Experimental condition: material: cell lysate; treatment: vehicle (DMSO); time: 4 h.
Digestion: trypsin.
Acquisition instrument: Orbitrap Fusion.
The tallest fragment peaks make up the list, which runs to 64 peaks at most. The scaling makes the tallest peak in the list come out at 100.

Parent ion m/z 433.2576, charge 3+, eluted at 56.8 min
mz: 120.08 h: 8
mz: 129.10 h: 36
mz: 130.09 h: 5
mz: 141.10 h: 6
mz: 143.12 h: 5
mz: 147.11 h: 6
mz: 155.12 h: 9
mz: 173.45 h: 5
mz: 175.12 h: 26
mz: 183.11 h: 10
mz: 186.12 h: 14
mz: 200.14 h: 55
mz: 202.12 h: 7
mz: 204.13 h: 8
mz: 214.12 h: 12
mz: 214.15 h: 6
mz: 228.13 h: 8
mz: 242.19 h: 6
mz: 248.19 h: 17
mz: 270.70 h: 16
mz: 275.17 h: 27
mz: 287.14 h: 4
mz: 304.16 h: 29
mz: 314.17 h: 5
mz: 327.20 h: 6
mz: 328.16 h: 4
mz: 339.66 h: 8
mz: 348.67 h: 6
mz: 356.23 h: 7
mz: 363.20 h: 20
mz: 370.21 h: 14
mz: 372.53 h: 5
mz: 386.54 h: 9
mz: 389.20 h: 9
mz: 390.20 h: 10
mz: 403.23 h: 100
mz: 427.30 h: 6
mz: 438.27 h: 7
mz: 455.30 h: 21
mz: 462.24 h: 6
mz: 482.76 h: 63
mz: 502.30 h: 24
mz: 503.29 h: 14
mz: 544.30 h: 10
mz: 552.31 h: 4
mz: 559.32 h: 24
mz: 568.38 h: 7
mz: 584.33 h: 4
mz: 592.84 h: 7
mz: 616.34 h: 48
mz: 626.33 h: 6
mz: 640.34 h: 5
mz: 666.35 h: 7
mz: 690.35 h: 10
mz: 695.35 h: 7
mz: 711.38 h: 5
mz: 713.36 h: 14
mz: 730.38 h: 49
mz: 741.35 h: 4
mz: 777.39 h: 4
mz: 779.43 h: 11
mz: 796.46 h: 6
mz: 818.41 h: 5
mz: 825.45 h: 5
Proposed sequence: LKNVINGGVVER
Estimated probability: 99%
PTMs: none; Theoretical neutral mass: 1296.7514 Da; Share of listed intensity explained: 56%; Measured neutral mass: 1296.751 Da; Order taken from the database: none
Peak assignments: y3 at 403.23, int IN-CO at 200.14, y7 at 730.38, y6 at 616.34, y2 at 304.16, y1 at 175.12, y5 at 559.32, y4 at 502.30, b4 at 455.30, y7-NH3 at 713.36, int NV-CO at 186.12, int NV at 214.12, b8-NH3 at 779.43, int IN at 228.13, b4-NH3 at 438.27, y3 2+ at 202.12, y11 2+ at 592.84, b5 at 568.38, b3 at 356.23, a4 at 427.30, b2 at 242.19, int NVI at 327.20, b8 at 796.46, y8-H2O at 825.45, y11-NH3 2+ at 584.33, y2-NH3 at 287.14, int NGGV at 328.16